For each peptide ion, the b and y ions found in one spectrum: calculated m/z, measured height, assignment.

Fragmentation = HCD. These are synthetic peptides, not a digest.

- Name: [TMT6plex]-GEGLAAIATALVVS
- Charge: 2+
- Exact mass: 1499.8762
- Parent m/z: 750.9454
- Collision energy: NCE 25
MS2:
205.118 : 3333 y2
728.414 : 6667 b6
841.498 : 10000 b7
912.535 : 6667 b8
1084.620 : 6667 b10
1197.704 : 6667 b11

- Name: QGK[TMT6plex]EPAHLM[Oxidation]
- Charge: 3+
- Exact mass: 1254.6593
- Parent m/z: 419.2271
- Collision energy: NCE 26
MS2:
166.053 : 3225 y1
186.087 : 323 b2
272.176 : 645 b3^2
279.137 : 2258 y2
292.647 : 4839 y5^2
336.698 : 1075 b4^2
416.196 : 1936 y3
487.233 : 1720 y4
489.272 : 860 b7^2
535.797 : 1398 y7^2
545.814 : 968 b8^2
564.308 : 3225 y8^2
584.286 : 10000 y5
713.329 : 538 y6

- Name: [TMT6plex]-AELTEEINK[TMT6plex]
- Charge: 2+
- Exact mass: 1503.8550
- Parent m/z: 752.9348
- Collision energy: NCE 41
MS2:
301.207 : 4500 b1
376.276 : 3999 y1
430.250 : 10000 b2
431.248 : 900 y5^2
490.319 : 4500 y2
543.334 : 5298 b3
603.403 : 2900 y3
644.382 : 3301 b4
732.445 : 2400 y4
773.424 : 6499 b5
861.488 : 1100 y5
902.467 : 9902 b6
962.536 : 2300 y6
1015.551 : 3000 b7
1075.620 : 1200 y7
1129.594 : 2000 b8
1204.662 : 1500 y8

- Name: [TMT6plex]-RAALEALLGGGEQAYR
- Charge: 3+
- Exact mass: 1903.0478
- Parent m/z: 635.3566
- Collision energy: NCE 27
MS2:
175.119 : 500 y1
321.218 : 100 b4^2
338.182 : 200 y2
385.740 : 1500 b5^2
390.685 : 100 y7^2
409.219 : 400 y3
419.196 : 400 y8^2
421.258 : 2300 b6^2
475.738 : 1300 y9^2
477.800 : 8398 b7^2
532.280 : 100 y10^2
534.342 : 10000 b8^2
537.278 : 900 y4
562.853 : 3201 b9^2
591.364 : 1100 b10^2
619.875 : 400 b11^2
666.321 : 200 y5
684.396 : 900 b12^2
723.342 : 600 y6
748.425 : 300 b13^2
780.363 : 1400 y7
783.944 : 400 b14^2
837.385 : 5400 y8
841.509 : 600 b6
865.475 : 300 b15^2
950.469 : 1500 y9
954.593 : 900 b7
1063.553 : 100 y10
1067.677 : 100 b8
1134.590 : 200 y11

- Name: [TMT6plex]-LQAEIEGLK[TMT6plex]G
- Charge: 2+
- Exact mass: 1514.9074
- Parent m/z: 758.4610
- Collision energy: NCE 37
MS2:
343.254 : 6802 b1
433.297 : 4500 y2
471.313 : 6899 b2
542.350 : 3101 b3
546.381 : 1500 y3
603.403 : 7402 y4
671.393 : 10000 b4
720.945 : 2900 b9^2
732.445 : 5801 y5
784.477 : 4800 b5
845.529 : 4600 y6
913.519 : 5498 b6
970.541 : 4800 b7
974.572 : 2900 y7
1045.609 : 4099 y8
1083.625 : 2900 b8
1173.668 : 3799 y9

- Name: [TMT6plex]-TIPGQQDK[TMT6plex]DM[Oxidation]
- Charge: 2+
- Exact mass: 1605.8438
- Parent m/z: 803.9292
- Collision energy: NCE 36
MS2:
166.053 : 300 y1
331.218 : 9502 b1
444.302 : 10000 b2
541.355 : 200 b3
582.282 : 700 y8^2
598.376 : 300 b4
638.338 : 800 y3
663.893 : 900 b8^2
721.406 : 3501 b9^2
726.435 : 600 b5
854.493 : 400 b6
881.424 : 300 y5
969.520 : 1801 b7
1066.504 : 300 y7
1163.556 : 1500 y8

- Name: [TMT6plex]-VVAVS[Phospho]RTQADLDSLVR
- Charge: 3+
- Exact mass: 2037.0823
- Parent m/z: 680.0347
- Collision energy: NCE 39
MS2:
175.119 : 7202 y1
274.187 : 600 y2
329.239 : 2600 b1
428.307 : 2400 b2
474.303 : 10000 y4
499.344 : 3000 b3
589.330 : 1300 y5
598.413 : 600 b4
702.414 : 4199 y6
817.441 : 1600 y7
888.479 : 2100 y8
1016.537 : 900 y9
1117.585 : 1000 y10

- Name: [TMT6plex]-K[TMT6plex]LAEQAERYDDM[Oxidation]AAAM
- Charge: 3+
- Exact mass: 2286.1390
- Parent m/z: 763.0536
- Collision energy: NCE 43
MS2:
150.058 : 10000 y1
221.095 : 3637 y2
294.218 : 3275 b1^2
350.760 : 2183 b2^2
386.278 : 2911 b3^2
450.800 : 4547 b4^2
514.829 : 5275 b5^2
550.347 : 4183 b6^2
587.428 : 3637 b1
614.869 : 4365 b7^2
692.919 : 728 b8^2
700.512 : 909 b2
771.549 : 728 b3
831.964 : 2729 b10^2
889.478 : 8002 b11^2
900.592 : 1091 b4

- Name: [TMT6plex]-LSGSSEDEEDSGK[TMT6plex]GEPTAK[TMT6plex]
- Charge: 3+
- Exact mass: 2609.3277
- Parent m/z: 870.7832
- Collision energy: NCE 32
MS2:
343.254 : 2600 b1
376.276 : 1600 y1
430.286 : 900 b2
447.313 : 800 y2
487.308 : 300 b3
548.361 : 200 y3
574.340 : 400 b4
594.871 : 500 y7^2
623.382 : 1100 y8^2
645.413 : 5698 y4
661.372 : 200 b5
666.898 : 10000 y9^2
724.411 : 1600 y10^2
774.456 : 400 y5
788.933 : 1200 y11^2
790.414 : 600 b6
831.477 : 1400 y6
853.454 : 4199 y12^2
890.436 : 2200 b13^2
905.441 : 2500 b7
910.968 : 800 y13^2
918.947 : 700 b14^2
983.468 : 4099 b15^2
1019.005 : 200 y15^2
1034.484 : 500 b8
1062.521 : 200 y16^2
1082.518 : 400 b17^2
1091.032 : 600 y17^2
1118.037 : 400 b18^2
1134.548 : 2000 y18^2
1163.526 : 400 b9
1278.553 : 2000 b10

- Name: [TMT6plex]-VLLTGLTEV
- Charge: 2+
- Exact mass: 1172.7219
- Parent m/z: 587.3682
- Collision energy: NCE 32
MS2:
118.086 : 500 y1
247.129 : 1000 y2
329.239 : 1000 b1
348.177 : 900 y3
442.323 : 1500 b2
555.407 : 3401 b3
656.454 : 4399 b4
713.476 : 10000 b5
826.560 : 5801 b6
927.608 : 2800 b7
1056.650 : 700 b8